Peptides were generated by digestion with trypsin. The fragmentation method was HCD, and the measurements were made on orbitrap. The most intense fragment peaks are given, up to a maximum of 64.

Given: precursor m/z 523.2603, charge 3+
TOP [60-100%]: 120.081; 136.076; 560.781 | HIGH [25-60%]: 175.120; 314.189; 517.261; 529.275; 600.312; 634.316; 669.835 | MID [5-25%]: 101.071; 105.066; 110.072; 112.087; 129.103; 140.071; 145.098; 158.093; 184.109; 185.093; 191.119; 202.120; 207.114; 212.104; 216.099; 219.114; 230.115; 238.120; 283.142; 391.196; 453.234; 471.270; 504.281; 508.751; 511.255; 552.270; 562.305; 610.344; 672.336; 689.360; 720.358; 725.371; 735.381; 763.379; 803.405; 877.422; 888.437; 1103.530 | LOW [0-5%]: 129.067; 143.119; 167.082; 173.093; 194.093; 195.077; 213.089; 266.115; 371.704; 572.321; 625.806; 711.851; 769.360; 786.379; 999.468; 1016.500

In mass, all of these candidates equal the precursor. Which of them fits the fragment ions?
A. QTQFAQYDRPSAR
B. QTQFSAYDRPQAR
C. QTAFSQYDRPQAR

The answer is C.

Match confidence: 99%
What each peak is: 175.120 (y1 +R), 471.270 (y4 +PQA), 314.189 (y5++ +R), 371.704 (y6++ +D), 453.234 (y7++ +Y), 517.261 (y8++ +Q), 560.781 (y9++ +S), 634.316 (y10++ +F), 669.835 (y11++ +A), 720.358 (y12++ +T), 230.115 (b2 +QT), 158.093 (y1-NH3), 610.344 (y5-NH3), 725.371 (y6-NH3), 888.437 (y7-NH3), 1016.500 (y8-NH3), 508.751 (y8-NH3++), 1103.530 (y9-NH3), 552.270 (y9-NH3++), 625.806 (y10-NH3++), 711.851 (y12-NH3++), 212.104 (b2-H2O), 213.089 (b2-NH3), 283.142 (b3-H2O), 101.071 (a1), 202.120 (a2), 145.098 (int TA-CO), 173.093 (int TA), 191.119 (int AF-CO), 216.099 (int SQ), 219.114 (int AF), 112.087 (R-NH3 immonium), 120.081 (F immonium), 136.076 (Y immonium)